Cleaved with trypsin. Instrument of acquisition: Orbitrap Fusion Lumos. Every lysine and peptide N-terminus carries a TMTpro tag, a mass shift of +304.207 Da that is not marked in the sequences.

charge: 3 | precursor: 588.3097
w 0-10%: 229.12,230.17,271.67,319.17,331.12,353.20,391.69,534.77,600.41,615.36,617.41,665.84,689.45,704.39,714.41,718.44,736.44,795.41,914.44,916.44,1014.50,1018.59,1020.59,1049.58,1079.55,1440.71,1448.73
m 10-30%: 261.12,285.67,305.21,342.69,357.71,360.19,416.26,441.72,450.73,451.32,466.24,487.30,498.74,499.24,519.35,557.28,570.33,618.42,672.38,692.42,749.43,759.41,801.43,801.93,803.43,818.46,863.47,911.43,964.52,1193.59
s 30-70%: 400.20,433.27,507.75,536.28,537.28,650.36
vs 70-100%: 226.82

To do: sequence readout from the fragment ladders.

Precursor record: m/z 588.3097 | charge 3+ | neutral mass 1761.907 Da.

Reading from the C-terminal end, the y series starts at water plus a proton (19.018):
y 319.17: +300.15 = residues not identified by this step
y 466.24: +147.07 = F
y 537.28: +71.04 = A
y 650.36: +113.08 = L/I
y 749.43: +99.07 = V
y 863.47: +114.04 = N
y 964.52: +101.05 = T
y 1079.55: +115.03 = D
y 1193.59: +114.04 = N
Last y ion to MH+: 569.32 = a gap (could be H + Q, after taking off the terminal +304.21, in either order)

From a start of one proton (1.007), the b ions read from the N-terminal end:
b1 433.27: +432.26 = Q with the terminal +304.21
b2 570.33: +137.06 = H

The steps fix QHNDTNVLAF[gap 300.15], where a mass stands for residues that they leave open. I and L are not distinguished.

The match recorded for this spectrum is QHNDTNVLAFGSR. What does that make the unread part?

- GSR: calculated 300.155, observed 300.15
Peptide mass: 1761.908 Da (calculated).

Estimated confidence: 99%
Peak labels:
| m/z | ion |
|---|---|
| 319.17 | y3 |
| 466.24 | y4 |
| 537.28 | y5 |
| 650.36 | y6 |
| 749.43 | y7 |
| 863.47 | y8 |
| 964.52 | y9 |
| 1079.55 | y10 |
| 1193.59 | y11 |
| 433.27 | b1 |
| 570.33 | b2 |
| 285.67 | b2++ |
| 342.69 | b3++ |
| 400.20 | b4++ |
| 450.73 | b5++ |
| 507.75 | b6++ |
| 557.28 | b7++ |
| 391.69 | b4-NH3++ |
| 441.72 | b5-H2O++ |
| 498.74 | b6-H2O++ |
| 499.24 | b6-NH3++ |
| 331.12 | internal NDT |
| 305.21 | intact tag |